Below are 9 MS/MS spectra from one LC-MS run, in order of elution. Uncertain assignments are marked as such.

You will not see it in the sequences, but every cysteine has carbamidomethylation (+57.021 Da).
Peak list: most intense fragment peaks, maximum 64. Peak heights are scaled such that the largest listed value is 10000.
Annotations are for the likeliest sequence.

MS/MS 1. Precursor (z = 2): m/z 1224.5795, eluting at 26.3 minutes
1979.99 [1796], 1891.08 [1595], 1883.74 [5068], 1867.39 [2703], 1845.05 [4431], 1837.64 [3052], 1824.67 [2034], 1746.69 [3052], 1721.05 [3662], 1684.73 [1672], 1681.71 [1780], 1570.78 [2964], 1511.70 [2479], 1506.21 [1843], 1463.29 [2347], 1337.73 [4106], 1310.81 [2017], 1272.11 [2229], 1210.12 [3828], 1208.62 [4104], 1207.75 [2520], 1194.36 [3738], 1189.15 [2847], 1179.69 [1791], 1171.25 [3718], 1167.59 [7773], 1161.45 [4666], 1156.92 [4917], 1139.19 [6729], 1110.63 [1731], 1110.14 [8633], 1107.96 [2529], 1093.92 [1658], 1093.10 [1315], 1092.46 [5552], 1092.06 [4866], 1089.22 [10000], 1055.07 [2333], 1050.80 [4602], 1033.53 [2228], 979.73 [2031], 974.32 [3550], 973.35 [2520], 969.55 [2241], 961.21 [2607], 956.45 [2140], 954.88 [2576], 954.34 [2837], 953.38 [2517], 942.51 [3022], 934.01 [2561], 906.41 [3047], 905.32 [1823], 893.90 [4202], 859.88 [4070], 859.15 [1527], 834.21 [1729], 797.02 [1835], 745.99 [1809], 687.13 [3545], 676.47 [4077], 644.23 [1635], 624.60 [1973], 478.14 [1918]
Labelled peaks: [(1208.62, "y11"), (1337.73, "y12"), (1746.69, "y16"), (1883.74, "y17"), (942.51, "y17^2"), (478.14, "b5"), (1511.70, "b14"), (1681.71, "b16")]
Top candidate: ESSSSSHSQHGEDRVATPVPEPK
Conf.: 85%
Precursor error: +5.4 ppm; Explained intensity: 13%; Cleavages seen: 7 of 22

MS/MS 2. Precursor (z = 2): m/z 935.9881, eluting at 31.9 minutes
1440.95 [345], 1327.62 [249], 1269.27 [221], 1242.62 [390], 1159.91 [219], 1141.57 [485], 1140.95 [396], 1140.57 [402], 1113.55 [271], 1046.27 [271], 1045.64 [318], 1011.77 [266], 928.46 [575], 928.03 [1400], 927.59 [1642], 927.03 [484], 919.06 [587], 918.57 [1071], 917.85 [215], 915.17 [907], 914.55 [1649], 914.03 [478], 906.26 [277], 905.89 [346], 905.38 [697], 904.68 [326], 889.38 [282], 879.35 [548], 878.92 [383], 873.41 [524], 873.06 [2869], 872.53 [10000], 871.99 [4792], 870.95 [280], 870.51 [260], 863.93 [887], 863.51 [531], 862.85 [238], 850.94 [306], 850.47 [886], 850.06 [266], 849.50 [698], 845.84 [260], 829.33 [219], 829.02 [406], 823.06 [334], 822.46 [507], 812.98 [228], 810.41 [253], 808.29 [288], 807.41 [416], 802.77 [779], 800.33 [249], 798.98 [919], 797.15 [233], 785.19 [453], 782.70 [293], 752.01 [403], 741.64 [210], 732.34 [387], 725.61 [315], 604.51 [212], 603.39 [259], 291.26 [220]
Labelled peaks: [(800.33, "b7"), (914.55, "b8"), (1141.57, "y10-17"), (1242.62, "y11-17"), (927.03, "precursor-18^2")]
Top candidate: [+42.0106]-RTNPTTSNPEVSIREK
Conf.: 90%
Precursor error: +3.8 ppm; Explained intensity: 7%; Cleavages seen: 2 of 15

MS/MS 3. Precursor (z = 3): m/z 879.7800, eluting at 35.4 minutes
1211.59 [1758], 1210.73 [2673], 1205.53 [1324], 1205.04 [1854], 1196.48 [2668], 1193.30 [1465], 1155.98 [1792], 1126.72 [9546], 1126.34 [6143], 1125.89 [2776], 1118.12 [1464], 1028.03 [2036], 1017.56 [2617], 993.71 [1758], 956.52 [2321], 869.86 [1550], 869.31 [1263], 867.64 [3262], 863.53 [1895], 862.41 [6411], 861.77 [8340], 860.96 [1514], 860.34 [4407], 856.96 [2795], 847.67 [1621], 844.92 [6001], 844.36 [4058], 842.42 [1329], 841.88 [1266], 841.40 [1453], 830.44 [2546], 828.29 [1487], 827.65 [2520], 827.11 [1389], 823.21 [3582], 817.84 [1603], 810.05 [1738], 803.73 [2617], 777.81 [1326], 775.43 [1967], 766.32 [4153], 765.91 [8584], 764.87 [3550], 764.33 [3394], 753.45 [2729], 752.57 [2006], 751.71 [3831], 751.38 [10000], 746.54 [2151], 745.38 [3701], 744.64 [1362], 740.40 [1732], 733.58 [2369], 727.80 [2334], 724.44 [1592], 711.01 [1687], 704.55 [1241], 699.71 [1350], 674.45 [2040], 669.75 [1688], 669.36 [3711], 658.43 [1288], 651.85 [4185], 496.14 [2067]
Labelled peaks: [(674.45, "y6"), (860.34, "y8"), (766.32, "y14^2"), (823.21, "y15^2"), (1028.03, "y19^2"), (1126.34, "y21^2"), (1205.04, "y23^2"), (1210.73, "b23^2"), (751.38, "y21^3 or b8-18")]
Top candidate: DLSAPVEGSHLEGRETVGENKVDAK
Conf.: 90%
Precursor error: +5.3 ppm; Explained intensity: 20%; Cleavages seen: 8 of 24

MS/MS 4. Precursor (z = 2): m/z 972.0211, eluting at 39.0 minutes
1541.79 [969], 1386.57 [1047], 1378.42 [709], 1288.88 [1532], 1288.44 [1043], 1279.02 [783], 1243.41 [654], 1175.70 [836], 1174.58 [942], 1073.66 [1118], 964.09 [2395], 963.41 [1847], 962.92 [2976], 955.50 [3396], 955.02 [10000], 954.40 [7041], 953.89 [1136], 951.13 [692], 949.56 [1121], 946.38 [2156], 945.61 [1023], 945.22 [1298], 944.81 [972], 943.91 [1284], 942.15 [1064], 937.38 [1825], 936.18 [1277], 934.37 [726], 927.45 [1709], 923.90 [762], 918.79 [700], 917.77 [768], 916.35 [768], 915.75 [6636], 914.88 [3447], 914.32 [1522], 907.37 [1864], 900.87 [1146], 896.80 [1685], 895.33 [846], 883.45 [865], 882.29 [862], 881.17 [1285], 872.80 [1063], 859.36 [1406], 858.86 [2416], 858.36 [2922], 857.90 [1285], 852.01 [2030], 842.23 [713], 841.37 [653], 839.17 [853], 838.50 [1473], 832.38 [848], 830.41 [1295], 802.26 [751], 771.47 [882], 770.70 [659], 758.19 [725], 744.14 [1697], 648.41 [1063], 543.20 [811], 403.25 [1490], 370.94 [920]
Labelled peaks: [(403.25, "y3"), (830.41, "y7"), (945.22, "y8"), (1073.66, "y9"), (1174.58, "y10"), (1386.57, "y12"), (758.19, "y13^2"), (915.75, "y16^2"), (927.45, "y8-18"), (962.92, "precursor-18^2"), (1175.70, "y10+i")]
Top candidate: LKGEEVLTKDNIAEPMR
Conf.: 99%
Precursor error: +4.3 ppm; Explained intensity: 20%; Cleavages seen: 8 of 16

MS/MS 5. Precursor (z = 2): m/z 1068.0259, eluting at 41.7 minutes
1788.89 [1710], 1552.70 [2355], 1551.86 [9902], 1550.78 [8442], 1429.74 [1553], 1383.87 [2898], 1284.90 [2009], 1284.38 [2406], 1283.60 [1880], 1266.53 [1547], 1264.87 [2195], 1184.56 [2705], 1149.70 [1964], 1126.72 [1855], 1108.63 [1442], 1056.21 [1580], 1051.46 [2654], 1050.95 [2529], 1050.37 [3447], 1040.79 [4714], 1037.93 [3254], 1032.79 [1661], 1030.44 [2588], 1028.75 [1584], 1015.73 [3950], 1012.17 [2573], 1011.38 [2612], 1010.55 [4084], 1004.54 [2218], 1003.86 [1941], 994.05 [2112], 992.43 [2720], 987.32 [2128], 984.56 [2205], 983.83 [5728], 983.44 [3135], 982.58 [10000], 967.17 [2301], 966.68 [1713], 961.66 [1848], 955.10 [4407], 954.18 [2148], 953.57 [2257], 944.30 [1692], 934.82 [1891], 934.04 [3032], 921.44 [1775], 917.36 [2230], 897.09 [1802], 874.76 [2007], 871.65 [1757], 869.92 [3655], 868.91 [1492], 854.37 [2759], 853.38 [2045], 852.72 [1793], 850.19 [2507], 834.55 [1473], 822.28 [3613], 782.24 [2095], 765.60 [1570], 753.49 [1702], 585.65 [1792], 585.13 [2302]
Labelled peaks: [(982.58, "y9"), (1184.56, "y11"), (1283.60, "y12"), (1550.78, "y15"), (585.13, "b6"), (753.49, "b8"), (1551.86, "b16"), (834.55, "b9-18"), (983.44, "y9+i"), (1552.70, "b16+i")]
Top candidate: GEQAAQPAVVSDPLGMHNASR
Conf.: 90%
Precursor error: +6.9 ppm; Explained intensity: 25%; Cleavages seen: 6 of 20

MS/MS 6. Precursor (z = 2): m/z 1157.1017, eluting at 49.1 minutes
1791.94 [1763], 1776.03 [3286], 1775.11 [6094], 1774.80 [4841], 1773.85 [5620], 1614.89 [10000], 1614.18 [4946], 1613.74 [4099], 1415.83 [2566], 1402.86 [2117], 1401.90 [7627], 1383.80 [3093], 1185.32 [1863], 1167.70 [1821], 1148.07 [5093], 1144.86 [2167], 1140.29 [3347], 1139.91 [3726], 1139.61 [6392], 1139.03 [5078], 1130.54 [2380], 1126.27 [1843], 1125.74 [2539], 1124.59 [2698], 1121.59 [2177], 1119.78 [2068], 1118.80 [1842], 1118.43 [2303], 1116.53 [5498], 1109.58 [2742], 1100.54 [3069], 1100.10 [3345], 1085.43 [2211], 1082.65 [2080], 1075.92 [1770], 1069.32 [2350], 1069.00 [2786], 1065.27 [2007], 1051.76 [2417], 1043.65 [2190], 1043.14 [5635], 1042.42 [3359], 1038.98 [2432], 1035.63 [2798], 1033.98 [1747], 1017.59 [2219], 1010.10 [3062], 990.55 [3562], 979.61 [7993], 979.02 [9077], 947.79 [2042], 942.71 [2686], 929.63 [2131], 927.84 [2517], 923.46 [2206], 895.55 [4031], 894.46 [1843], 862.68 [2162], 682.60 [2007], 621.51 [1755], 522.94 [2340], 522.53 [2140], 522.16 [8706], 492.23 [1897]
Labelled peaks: [(522.16, "y4"), (621.51, "y5"), (1167.70, "y10"), (1401.90, "y12"), (1614.18, "y14"), (979.02, "y18^2"), (1791.94, "b17"), (862.68, "y15-18^2"), (894.46, "b9-18"), (895.55, "b9-17"), (1415.83, "b14-17"), (1773.85, "b17-18"), (1148.07, "precursor-18^2"), (1402.86, "y12+i"), (1774.80, "b17-18+i")]
Top candidate: QLDASGKPDSFTGKFLVPSYR
Conf.: 90%
Precursor error: +3.8 ppm; Explained intensity: 30%; Cleavages seen: 6 of 20

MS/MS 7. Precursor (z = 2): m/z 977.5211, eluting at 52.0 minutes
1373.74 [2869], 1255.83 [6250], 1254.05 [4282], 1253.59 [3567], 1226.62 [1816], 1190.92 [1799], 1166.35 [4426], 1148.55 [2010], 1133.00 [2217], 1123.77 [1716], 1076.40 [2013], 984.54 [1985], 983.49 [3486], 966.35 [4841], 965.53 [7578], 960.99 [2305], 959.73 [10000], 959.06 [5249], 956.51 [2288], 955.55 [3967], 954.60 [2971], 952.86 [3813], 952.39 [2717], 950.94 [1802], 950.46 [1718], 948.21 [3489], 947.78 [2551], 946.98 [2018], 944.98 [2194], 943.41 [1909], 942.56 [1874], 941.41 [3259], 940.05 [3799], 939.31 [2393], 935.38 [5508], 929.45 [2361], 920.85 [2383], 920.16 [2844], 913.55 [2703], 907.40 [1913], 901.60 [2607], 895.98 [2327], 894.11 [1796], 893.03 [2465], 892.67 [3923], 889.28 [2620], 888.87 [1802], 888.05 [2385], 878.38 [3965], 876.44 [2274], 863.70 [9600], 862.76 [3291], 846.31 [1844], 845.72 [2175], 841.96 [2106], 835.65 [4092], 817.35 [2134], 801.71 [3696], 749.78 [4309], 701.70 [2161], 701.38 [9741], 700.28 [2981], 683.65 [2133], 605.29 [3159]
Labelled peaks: [(701.38, "y6"), (983.49, "y9"), (913.55, "y17^2"), (700.28, "b6"), (1253.59, "b12"), (984.54, "y9+i")]
Top candidate: KEDDLVTGLPGQPPVNFK
Conf.: 90%
Precursor error: +3.5 ppm; Explained intensity: 12%; Cleavages seen: 4 of 17

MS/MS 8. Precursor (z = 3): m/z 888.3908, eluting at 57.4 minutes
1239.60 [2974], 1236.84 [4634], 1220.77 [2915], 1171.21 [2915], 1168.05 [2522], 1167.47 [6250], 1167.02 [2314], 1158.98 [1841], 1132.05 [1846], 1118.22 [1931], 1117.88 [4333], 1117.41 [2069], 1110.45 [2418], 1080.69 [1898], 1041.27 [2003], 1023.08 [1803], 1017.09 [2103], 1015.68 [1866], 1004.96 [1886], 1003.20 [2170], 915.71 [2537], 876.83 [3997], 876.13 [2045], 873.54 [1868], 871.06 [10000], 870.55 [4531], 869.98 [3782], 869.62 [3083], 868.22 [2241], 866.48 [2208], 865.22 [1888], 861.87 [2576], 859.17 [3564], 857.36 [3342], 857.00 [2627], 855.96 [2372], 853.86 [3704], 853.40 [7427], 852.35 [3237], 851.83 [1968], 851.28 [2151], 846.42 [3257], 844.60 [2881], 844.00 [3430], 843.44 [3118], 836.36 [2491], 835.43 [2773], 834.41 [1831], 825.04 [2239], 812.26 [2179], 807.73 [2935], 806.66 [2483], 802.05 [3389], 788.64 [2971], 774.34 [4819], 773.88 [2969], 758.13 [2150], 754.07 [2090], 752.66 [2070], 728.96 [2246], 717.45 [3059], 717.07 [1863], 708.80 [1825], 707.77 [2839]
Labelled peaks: [(1167.47, "b11"), (1117.88, "b22^2"), (1167.02, "b23^2")]
Top candidate: GQGYNNGYANQDSNMYATAAAAVPGAS
Conf.: 60%

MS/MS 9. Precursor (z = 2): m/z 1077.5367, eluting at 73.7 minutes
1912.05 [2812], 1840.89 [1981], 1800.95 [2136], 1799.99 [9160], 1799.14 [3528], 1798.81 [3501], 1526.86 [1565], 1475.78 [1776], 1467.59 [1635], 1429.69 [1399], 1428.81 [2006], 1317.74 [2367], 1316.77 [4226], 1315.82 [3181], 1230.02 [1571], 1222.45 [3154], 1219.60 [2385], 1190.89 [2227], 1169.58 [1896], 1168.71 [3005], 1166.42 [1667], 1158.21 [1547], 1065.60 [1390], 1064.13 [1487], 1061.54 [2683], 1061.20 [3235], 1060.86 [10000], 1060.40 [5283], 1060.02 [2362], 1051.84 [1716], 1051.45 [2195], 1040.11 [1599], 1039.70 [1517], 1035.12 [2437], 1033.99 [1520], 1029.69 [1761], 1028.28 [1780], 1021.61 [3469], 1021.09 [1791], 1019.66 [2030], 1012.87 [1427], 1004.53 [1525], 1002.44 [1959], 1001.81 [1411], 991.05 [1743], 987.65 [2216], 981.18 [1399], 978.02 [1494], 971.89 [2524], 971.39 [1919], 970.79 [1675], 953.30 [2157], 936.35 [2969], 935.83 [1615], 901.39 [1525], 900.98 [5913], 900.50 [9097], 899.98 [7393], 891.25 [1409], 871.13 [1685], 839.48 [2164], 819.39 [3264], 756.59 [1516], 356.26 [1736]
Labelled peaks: [(1021.61, "y9"), (1168.71, "y10"), (1315.82, "y11"), (1428.81, "y12"), (1799.14, "y15"), (899.98, "y15^2"), (935.83, "y16^2"), (971.39, "y17^2"), (356.26, "b5"), (839.48, "b9"), (1004.53, "y9-17"), (891.25, "y15-18^2"), (1169.58, "y10+i"), (1429.69, "y12+i")]
Top candidate: AAAAAPCILFFDEFDSIAPK
Conf.: 90%
Precursor error: +4.0 ppm; Explained intensity: 21%; Cleavages seen: 7 of 19

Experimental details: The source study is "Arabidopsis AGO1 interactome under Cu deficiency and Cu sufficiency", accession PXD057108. The biological source of the sample is Arabidopsis thaliana. The study searches for proteins interacting with ARGONAUTE 1 (AGO1) in Arabidopsis seedlings grown under copper deficiency or copper sufficiency. Twin-Strep-tagged AGO1 complexes from independent transgenic lines were affinity purified and identified by tandem MS, with a TST-GFP line as a control for nonspecific binding. The sample: strain: Col-0; material: seedlings; time: 12 days growth; extract: Strep-Tactin affinity purification of TST-AGO1 complexes. Digest: trypsin. Acquisition details: instrument Orbitrap Fusion, fragmentation CID. Fragments were measured at unit resolution, so match them within 0.5 m/z.